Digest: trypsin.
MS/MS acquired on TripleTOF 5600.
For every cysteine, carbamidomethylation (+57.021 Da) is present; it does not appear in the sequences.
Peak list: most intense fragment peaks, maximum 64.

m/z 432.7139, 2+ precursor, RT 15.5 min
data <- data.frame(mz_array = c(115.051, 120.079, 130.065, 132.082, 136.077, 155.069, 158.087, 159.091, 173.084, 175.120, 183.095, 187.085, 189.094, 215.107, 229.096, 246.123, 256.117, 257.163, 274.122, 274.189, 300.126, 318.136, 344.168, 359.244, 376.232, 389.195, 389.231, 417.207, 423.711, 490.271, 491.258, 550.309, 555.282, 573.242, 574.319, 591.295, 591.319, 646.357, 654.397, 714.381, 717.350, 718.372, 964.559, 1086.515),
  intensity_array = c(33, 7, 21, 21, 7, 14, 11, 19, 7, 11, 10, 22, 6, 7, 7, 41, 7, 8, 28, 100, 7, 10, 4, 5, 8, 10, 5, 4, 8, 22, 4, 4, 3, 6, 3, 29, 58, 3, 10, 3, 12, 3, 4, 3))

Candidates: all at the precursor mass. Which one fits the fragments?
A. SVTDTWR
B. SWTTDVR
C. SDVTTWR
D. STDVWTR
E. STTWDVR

B = SWTTDVR. b and y ions matched to peaks: 2 for A, 6 for B, 2 for C, 3 for D and 4 for E.

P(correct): 0.99
Identified fragments:
y1: 175.12
y2: 274.19
y3: 389.23
y4: 490.27
y5: 591.32
y6++: 389.20
b2: 274.12
y2-NH3: 257.16
b2-H2O: 256.12
b5-H2O: 573.24
a2: 246.12
precursor-H2O++: 423.71
int DV: 215.11
int TTD-H2O: 300.13
int TTD: 318.14
int TTDV: 417.21
immonium W: 159.09